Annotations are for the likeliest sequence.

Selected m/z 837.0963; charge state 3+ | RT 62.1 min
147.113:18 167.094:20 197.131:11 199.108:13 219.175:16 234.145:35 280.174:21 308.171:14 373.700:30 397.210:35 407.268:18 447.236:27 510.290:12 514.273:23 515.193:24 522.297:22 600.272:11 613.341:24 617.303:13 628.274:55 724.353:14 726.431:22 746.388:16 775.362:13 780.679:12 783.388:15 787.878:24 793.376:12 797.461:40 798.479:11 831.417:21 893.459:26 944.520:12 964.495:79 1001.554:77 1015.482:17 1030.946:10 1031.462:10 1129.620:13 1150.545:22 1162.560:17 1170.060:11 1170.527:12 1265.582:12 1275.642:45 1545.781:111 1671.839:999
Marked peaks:
* 167.094 = a1
* 280.174 = a2
* 308.171 = b2
* 373.700 = b6^2
* 447.236 = b7^2
* 514.273 = y4
* 613.341 = y5
* 617.303 = b11^2
* 726.431 = y6
* 746.388 = b6
* 783.388 = b14^2
* 797.461 = y7
* 831.417 = prec-17^3
* 893.459 = b7
* 944.520 = y8
* 964.495 = b8
* 1001.554 = y9
* 1129.620 = y10
* 1545.781 = y14
Peptide matches:
1. (+57.02)-HLISTHFAPGDFQGFALVNPQR (confidence 0.55)
2. H(+57.02)LISTHFAPGDFQGFALVNPQR (confidence 0.20)
The site of the modification is ambiguous.

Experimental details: The biological source of the sample is Homo sapiens. Sample conditions: material: laser-microdissected glomeruli (FFPE kidney biopsy); clinical group: dense deposit disease. Enzyme used for proteolysis: trypsin.